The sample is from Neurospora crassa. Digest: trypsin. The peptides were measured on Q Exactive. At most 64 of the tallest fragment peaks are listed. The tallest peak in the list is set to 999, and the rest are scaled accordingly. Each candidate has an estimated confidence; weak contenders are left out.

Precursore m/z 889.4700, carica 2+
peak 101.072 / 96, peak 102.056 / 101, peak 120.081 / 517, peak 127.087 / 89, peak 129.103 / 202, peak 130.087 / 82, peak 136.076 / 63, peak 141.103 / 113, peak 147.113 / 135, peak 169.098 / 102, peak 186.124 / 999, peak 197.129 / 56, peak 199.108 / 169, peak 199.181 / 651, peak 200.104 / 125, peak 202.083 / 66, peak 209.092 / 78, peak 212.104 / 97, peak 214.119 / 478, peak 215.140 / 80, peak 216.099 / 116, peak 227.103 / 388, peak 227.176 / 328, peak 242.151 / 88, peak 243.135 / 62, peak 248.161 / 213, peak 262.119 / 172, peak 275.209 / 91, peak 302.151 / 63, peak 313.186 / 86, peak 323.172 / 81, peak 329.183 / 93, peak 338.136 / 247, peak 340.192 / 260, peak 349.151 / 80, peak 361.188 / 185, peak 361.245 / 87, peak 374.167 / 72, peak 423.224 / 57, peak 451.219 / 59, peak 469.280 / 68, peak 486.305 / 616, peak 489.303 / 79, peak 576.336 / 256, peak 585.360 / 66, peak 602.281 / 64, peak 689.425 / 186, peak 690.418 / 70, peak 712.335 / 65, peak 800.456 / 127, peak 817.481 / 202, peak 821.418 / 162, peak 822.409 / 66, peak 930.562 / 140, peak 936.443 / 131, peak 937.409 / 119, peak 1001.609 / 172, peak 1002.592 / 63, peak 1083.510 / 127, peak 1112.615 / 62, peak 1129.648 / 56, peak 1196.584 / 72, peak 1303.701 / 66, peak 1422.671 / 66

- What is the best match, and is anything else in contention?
  NVFNSSQAIQLSQITK, probable

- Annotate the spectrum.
  imm Q = 101.07 | imm F = 120.08 | y1-H2O = 129.10 | y1-NH3 = 130.09 | y1 = 147.11 | a2 = 186.12 | b2 = 214.12 | y2 = 248.16 | int. QAI = 313.19 | int. QLS = 329.18 | int. FNS = 349.15 | b3 = 361.19 | y3 = 361.25 | int. SSQA = 374.17 | y4 = 489.30 | y5 = 576.34 | y6 = 689.43 | y7-NH3 = 800.46 | y7 = 817.48 | y8 = 930.56 | y9 = 1001.61

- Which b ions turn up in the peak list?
  b2 and b3.

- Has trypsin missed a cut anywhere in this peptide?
  There are none.

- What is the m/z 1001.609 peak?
  m/z 1001.609 is due to y9, that is, the last 9 residues (AIQLSQITK), charge 1+.

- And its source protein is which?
  Coatomer subunit delta (NCU00493, Q7RWT5), residues 338 to 353.